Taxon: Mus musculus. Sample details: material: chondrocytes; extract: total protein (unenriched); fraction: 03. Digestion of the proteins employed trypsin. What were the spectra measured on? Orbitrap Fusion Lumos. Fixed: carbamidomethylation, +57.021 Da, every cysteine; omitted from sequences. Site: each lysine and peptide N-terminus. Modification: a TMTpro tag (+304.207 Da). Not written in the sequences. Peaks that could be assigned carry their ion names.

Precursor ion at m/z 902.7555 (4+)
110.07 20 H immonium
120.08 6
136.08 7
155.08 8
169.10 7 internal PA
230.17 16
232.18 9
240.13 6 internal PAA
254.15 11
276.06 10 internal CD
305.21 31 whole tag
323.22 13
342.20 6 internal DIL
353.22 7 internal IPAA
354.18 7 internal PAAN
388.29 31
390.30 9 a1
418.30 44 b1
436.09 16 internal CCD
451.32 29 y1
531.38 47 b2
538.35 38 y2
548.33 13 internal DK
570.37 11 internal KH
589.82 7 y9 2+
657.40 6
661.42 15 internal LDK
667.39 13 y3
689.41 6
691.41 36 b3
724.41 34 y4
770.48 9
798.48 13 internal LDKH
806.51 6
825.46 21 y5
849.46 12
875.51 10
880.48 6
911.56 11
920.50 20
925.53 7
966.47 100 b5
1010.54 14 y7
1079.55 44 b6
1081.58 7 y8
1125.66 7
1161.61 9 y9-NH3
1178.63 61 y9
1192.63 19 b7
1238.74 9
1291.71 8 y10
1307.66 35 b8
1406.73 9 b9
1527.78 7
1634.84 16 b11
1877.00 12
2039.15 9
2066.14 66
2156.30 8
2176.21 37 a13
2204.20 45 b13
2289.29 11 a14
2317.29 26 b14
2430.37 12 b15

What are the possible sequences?
LICCDILDVLDKHLIPAANTGESK, probability 99%

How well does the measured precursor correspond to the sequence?
With a calculated m/z of 902.7557, the error comes to -0.2 ppm.

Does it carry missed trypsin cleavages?
1; cleavage was missed after K12.

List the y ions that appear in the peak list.
y1, y2, y3, y4, y5, y7, y8, y9 and y10.